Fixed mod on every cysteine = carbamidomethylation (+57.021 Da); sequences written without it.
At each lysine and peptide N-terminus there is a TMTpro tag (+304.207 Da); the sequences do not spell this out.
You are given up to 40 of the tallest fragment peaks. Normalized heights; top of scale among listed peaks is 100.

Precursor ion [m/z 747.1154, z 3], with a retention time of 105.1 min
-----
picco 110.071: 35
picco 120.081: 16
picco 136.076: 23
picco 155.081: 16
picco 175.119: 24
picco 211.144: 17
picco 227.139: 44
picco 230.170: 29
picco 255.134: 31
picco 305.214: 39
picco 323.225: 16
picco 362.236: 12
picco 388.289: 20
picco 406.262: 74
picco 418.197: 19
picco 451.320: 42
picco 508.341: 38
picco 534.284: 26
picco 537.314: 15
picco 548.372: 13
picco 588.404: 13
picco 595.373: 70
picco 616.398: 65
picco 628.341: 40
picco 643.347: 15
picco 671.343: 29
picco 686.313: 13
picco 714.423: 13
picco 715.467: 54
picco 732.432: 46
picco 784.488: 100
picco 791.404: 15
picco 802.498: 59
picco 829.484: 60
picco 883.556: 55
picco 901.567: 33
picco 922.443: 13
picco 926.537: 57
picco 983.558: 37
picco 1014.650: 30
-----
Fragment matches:
y_1: 451.320
y_2: 508.341
y_3: 595.373
y_4: 732.432
y_5: 829.484
y_6: 926.537
y_7: 983.558
b_1: 406.262
b_3: 616.398
b_4: 715.467
b_5: 802.498
b_6: 901.567
b_7: 1014.650
y_4-H2O: 714.423
b_5-H2O: 784.488
b_6-H2O: 883.556
a_3: 588.404
int(GP): 155.081
int(PL): 211.144
imm. H: 110.071
intact tag: 305.214
Candidate: TPLVSVLLEGPPHSGK
Assignment confidence: very strong, 99%
Alternatives: -
Mods: only the fixed ones
Elemental formula: C90[13C]14H173N21[15N]4O28
Mass error: +0.5 ppm
Explained intensity: 70%
Bonds covered: 13 of 15
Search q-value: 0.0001
Protein's organism: Mus musculus

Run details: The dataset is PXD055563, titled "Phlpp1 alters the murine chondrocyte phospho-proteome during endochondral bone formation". Species of origin: Mus musculus. Sample conditions: material: chondrocytes; extract: total protein (unenriched); fraction: 08. Proteins were cut into peptides with trypsin. Measurements were performed with Orbitrap Fusion Lumos as the instrument.